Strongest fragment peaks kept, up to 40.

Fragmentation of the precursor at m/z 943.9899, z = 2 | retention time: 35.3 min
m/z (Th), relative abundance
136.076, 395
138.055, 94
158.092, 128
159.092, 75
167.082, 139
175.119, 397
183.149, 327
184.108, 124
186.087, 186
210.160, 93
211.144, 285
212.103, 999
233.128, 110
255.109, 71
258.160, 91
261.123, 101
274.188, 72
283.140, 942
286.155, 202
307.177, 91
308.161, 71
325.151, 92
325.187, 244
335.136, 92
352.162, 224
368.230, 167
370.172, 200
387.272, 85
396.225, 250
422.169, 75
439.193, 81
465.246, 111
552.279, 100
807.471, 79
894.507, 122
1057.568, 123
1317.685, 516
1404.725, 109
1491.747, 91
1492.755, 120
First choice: LPNASSPYYSTTAFLVR (99%)
Mods: none
Chemical formula: C87H131N21O26
Monoisotopic mass: 1885.9574 Da
Precursor error: +4.1 ppm
Intensity explained: 83%
Assigned peaks: 136.076 is immonium Y | 158.092 is y1-NH3 | 175.119 is y1 | 183.149 is a2 | 184.108 is int. PN-CO | 186.087 is int. NA | 211.144 is b2 | 212.103 is int. PN | 233.128 is int. PY-CO | 261.123 is int. PY | 274.188 is y2 | 283.140 is int. PNA | 307.177 is b3-H2O | 308.161 is b3-NH3 | 325.187 is b3 | 368.230 is a4 | 370.172 is int. PNAS | 387.272 is y3 | 396.225 is b4 | 465.246 is b5-H2O | 552.279 is b6-H2O | 807.471 is y7 | 894.507 is y8 | 1057.568 is y9 | 1317.685 is y11 | 1404.725 is y12 | 1491.747 is y13 | 1492.755 is y13 iso1

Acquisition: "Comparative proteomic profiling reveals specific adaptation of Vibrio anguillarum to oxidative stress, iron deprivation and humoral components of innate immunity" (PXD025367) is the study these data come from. This one is from Vibrio anguillarum. For digestion, trypsin was used. The instrument was Q Exactive, and the fragmentation method was HCD.